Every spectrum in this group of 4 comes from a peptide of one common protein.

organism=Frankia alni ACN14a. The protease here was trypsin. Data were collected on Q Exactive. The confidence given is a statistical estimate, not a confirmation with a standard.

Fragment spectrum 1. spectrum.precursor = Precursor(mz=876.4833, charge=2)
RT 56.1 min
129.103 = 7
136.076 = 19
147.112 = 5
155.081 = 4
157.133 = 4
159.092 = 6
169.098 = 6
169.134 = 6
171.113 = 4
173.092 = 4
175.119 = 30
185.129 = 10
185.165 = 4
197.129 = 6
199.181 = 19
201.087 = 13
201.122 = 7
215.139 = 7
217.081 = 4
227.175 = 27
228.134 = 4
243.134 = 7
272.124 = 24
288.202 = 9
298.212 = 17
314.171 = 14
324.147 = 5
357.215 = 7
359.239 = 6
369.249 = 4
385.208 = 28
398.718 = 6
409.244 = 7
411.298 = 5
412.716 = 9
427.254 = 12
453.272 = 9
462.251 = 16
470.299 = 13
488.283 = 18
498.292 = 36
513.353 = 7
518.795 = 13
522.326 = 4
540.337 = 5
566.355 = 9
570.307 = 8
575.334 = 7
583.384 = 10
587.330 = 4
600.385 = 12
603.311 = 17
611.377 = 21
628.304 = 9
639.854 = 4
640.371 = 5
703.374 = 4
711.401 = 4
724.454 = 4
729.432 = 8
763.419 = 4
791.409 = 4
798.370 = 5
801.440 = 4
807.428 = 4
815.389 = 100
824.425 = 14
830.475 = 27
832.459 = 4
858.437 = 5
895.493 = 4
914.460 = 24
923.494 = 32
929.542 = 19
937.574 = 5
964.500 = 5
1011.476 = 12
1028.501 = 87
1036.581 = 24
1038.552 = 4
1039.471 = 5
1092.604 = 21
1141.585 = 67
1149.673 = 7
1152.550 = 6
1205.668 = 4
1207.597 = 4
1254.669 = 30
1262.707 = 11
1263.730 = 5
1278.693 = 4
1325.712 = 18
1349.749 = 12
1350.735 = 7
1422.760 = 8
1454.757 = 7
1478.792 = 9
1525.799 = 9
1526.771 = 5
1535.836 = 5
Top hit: LLAEALINVPDDEALR - 0.99
What each peak is:
175.119: y1
288.202: y2
359.239: y3
488.283: y4
603.311: y5
815.389: y7
914.460: y8
1028.501: y9
1141.585: y10
1254.669: y11
1325.712: y12
1454.757: y13
1525.799: y14
227.175: b2
298.212: b3
427.254: b4
498.292: b5
611.377: b6
724.454: b7
937.574: b9
798.370: y7-17
1011.476: y9-17
409.244: b4-18
199.181: a2
470.299: a5
583.384: a6
157.133: int LA-28
169.134: int VP-28
173.092: int AE-28
185.129: int LA
197.129: int VP
201.087: int AE
228.134: int IN
272.124: int AEA
314.171: int LAE
385.208: int LAEA

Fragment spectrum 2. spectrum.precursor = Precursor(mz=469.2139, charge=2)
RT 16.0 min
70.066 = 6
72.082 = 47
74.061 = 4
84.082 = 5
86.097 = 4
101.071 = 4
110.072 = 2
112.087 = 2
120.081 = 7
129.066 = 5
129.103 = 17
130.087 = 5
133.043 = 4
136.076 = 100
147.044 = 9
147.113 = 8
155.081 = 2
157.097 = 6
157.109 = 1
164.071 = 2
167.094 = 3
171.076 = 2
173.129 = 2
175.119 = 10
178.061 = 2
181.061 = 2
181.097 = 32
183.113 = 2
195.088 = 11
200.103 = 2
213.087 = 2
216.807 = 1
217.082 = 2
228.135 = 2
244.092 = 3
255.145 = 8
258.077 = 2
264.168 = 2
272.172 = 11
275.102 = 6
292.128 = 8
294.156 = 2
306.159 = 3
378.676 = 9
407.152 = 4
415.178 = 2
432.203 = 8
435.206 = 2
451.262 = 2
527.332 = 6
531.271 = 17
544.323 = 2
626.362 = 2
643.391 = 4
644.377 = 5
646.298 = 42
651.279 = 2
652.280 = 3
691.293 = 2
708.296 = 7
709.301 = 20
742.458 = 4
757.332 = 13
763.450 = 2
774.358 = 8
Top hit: YQDVC[+57.0215]PR - 0.99
What each peak is:
175.119: y1
272.172: y2
432.203: y3
531.271: y4
646.298: y5
774.358: y6
292.128: b2
407.152: b3
157.109: y1-18
255.145: y2-17
415.178: y3-17
757.332: y6-17
378.676: y6-18^2+
275.102: b2-17
244.092: int QD
70.066: imm. P
72.082: imm. V
101.071: imm. Q
112.087: imm. R-17
133.043: imm. C(cam)
136.076: imm. Y

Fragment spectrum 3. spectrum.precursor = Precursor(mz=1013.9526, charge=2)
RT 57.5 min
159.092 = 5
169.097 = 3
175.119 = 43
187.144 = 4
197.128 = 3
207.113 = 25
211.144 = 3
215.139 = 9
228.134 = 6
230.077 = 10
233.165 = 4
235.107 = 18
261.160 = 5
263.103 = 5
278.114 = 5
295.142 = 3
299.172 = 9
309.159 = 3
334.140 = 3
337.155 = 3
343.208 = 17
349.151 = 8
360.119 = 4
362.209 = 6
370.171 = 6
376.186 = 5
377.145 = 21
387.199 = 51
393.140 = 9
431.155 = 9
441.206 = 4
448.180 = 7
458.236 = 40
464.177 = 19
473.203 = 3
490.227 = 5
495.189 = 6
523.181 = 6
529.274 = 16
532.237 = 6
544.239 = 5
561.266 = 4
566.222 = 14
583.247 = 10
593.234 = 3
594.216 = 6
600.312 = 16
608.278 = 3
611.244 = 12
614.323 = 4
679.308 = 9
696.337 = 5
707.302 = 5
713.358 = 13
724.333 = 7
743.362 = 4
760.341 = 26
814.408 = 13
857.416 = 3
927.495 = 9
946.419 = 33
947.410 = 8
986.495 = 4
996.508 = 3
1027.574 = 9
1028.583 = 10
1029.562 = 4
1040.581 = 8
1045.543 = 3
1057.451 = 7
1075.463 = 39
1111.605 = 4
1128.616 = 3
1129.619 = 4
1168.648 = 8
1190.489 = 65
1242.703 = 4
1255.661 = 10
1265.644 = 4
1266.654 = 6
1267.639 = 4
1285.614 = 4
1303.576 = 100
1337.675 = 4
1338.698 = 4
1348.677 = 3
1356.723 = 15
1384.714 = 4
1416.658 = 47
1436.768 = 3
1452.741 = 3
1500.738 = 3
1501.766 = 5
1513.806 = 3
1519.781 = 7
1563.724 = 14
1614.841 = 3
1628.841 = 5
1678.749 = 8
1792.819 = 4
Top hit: AYNDFILDEWC[+57.0215]AAAPDR - 0.99
What each peak is:
175.119: y1
387.199: y3
458.236: y4
529.274: y5
600.312: y6
760.341: y7
946.419: y8
1075.463: y9
1190.489: y10
1303.576: y11
1416.658: y12
1563.724: y13
1678.749: y14
235.107: b2
349.151: b3
464.177: b4
611.244: b5
724.333: b6
370.171: y3-17
441.206: y4-17
1057.451: y9-18
593.234: b5-18
594.216: b5-17
707.302: b6-17
207.113: a2
583.247: a5
696.337: a6
169.097: int AP
230.077: int ND
233.165: int FI-28
261.160: int FI
263.103: int DF
278.114: int YN
376.186: int DFI
377.145: int NDF
393.140: int YND
431.155: int DEW
490.227: int NDFI
544.239: int LDEW
159.092: imm. W
Probable second peptide in the scan: GVAAVDGVDLTPGMLALAAQR [z=2] - b3 228.134, b4 299.172, y10 1027.574, y11 1128.616, y13 1356.723

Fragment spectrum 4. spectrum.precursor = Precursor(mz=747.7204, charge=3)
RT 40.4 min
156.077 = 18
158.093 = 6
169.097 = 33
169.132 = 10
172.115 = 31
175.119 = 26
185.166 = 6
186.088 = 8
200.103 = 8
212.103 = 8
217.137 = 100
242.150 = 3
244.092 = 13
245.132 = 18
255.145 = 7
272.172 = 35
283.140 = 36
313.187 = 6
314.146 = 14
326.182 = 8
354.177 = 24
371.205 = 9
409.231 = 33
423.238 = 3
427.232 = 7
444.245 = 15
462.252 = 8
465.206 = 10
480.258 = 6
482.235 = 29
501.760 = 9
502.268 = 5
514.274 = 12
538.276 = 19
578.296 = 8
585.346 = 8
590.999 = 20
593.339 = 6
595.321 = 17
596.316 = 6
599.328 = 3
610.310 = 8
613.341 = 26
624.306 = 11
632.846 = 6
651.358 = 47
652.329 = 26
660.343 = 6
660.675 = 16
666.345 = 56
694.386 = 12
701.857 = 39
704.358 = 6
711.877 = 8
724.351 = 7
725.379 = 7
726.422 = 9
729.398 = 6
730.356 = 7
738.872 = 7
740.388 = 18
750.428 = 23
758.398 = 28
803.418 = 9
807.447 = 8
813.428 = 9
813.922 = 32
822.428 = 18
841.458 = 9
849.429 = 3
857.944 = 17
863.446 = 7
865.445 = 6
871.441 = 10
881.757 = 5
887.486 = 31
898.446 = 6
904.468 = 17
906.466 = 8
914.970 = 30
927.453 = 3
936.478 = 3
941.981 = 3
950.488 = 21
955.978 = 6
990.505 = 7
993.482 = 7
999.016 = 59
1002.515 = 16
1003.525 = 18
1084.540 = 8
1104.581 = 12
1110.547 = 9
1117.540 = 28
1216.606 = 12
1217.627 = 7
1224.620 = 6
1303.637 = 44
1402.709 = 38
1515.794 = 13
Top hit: MLPANAQIVSVDDHVIEHPR - 0.99
What each peak is:
175.119: y1
272.172: y2
409.231: y3
538.276: y4
651.358: y5
326.182: y5^2+
750.428: y6
887.486: y7
444.245: y7^2+
1002.515: y8
501.760: y8^2+
1117.540: y9
1216.606: y10
1303.637: y11
652.329: y11^2+
1402.709: y12
701.857: y12^2+
1515.794: y13
758.398: y13^2+
822.428: y14^2+
857.944: y15^2+
914.970: y16^2+
950.488: y17^2+
999.016: y18^2+
666.345: y18^3+
245.132: b2
158.093: y1-17
255.145: y2-17
813.428: y14-18^2+
813.922: y14-17^2+
849.429: y15-17^2+
941.981: y17-17^2+
990.505: y18-17^2+
217.137: a2
169.097: int PA
186.088: int AN
200.103: int AQ
242.150: int QI
283.140: int PAN
313.187: int AQI
314.146: int NAQ
354.177: int PANA
427.232: int NAQI
482.235: int PANAQ
595.321: int PANAQI
1003.525: y8 13C

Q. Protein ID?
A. Amidohydrolase-related domain-containing protein (FRAAL3237, Q0RKS4).

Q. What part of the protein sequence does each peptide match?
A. MLPANAQIVSVDDHVIEHPR (1-20), YQDVCPR (30-36), AYNDFILDEWCAAAPDR (131-147), LLAEALINVPDDEALR (348-363).

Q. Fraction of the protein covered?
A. Covered: 60 of 379 residues = 16%.